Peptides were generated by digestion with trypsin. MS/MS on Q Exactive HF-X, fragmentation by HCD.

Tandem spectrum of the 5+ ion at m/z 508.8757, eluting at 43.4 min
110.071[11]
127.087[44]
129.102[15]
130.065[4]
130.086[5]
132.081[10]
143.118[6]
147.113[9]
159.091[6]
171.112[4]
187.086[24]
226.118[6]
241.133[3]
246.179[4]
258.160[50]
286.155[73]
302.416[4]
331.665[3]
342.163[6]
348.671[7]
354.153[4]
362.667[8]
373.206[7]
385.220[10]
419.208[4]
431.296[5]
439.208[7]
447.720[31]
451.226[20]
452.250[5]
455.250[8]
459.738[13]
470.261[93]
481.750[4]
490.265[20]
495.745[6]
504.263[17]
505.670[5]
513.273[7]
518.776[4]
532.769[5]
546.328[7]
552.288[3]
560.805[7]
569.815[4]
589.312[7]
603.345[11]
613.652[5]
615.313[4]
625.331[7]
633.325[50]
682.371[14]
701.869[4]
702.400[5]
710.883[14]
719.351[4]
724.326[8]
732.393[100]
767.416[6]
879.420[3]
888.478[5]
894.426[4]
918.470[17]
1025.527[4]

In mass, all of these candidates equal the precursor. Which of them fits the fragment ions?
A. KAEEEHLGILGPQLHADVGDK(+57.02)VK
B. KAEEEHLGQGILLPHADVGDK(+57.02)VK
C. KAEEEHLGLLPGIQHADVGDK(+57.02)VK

The answer is A.

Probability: 90%
Fragment matches: 147.113 = y1 | 246.179 = y2 | 431.296 = y3 | 546.328 = y4 | 603.345 = y5 | 888.478 = y8 | 1025.527 = y9 | 513.273 = y9(2+) | 569.815 = y10(2+) | 682.371 = y12(2+) | 455.250 = y12(3+) | 710.883 = y13(2+) | 767.416 = y14(2+) | 724.326 = b6 | 362.667 = b6(2+) | 419.208 = b7(2+) | 894.426 = b8 | 447.720 = b8(2+) | 504.263 = b9(2+) | 560.805 = b10(2+) | 589.312 = b11(2+) | 701.869 = b13(2+) | 613.652 = b17(3+) | 129.102 = y1-H2O | 130.086 = y1-NH3 | 625.331 = y11-NH3(2+) | 354.153 = b6-NH3(2+) | 439.208 = b8-NH3(2+) | 495.745 = b9-NH3(2+) | 552.288 = b10-NH3(2+) | 110.071 = immonium H